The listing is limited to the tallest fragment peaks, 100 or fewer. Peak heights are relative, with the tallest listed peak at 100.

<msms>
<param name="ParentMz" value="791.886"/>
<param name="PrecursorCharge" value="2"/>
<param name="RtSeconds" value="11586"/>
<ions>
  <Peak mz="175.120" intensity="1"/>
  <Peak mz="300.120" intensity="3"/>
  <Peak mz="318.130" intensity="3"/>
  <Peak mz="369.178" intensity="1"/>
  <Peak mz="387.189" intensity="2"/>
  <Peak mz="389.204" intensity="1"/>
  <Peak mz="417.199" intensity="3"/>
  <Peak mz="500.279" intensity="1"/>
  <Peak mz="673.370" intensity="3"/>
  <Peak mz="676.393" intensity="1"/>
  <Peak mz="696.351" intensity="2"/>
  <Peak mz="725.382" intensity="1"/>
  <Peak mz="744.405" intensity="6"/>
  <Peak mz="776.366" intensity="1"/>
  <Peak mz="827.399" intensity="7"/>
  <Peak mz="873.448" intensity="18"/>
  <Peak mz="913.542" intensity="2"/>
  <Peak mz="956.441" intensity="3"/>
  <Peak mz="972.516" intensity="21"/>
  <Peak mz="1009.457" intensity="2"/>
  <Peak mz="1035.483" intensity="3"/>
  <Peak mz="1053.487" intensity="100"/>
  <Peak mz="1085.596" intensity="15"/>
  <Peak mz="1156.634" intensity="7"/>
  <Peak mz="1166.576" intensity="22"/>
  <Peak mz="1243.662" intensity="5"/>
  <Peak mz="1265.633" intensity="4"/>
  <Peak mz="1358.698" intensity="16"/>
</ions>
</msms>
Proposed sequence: TSEVLPEMTMAAFR [high, 99%]
PTMs: none | Chemical formula: C68H111N17O22S2 | Intensity explained: 60% | Protein's organism: Toxoplasma gondii
Assigned peaks: 175.120 y1, 300.120 b3-H2O, 318.130 b3, 389.204 a4, 417.199 b4, 696.351 y6, 827.399 y7, 956.441 y8, 1035.483 y9-H2O, 1053.487 y9, 1166.576 y10, 1265.633 y11

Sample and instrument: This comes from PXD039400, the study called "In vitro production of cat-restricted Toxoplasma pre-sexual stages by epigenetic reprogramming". Species in the dataset: Homo sapiens and Toxoplasma gondii RH. Conditions of this sample: strain: RH AP2XII-1 mAID / AP2XI-2 mAID; material: infected human foreskin fibroblast cells; genotype: AP2XII-1 and AP2XI-2 conditional double knockdown (auxin-inducible degron); treatment: indole-3-acetic acid (AP2 depletion); time: 48 h; medium: DMEM with 10% fetal bovine serum. Proteolysis was carried out with trypsin. Mass spectrometer used: Q Exactive HF.